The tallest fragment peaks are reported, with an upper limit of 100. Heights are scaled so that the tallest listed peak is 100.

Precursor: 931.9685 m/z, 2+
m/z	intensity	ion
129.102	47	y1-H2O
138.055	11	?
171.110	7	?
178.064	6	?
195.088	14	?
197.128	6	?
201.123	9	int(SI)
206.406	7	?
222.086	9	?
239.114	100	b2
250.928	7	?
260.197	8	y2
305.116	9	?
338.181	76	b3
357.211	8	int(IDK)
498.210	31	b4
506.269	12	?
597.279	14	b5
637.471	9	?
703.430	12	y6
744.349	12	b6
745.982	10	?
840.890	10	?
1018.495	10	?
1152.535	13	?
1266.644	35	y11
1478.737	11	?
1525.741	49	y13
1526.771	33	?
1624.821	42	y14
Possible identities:
1. THVC[Carbamidomethyl]VFGTEESIDKLK (prob. 90%)
Precursor error: -1.0 ppm; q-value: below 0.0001; From protein: 5MP1/2-like HEAT domain-containing protein (MEDL_25034, A0A8S3RS40); Taxon: Mytilus edulis; Neutral mass: 1861.922 Da; Order not shown by the fragments: T1-H2, G7-E10, S11-K14, L15-K16

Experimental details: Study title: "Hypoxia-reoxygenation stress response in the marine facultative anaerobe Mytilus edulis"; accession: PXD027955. The specimen is from Mytilus edulis. Enzymatic digestion was performed using trypsin. Spectrometer: Q Exactive.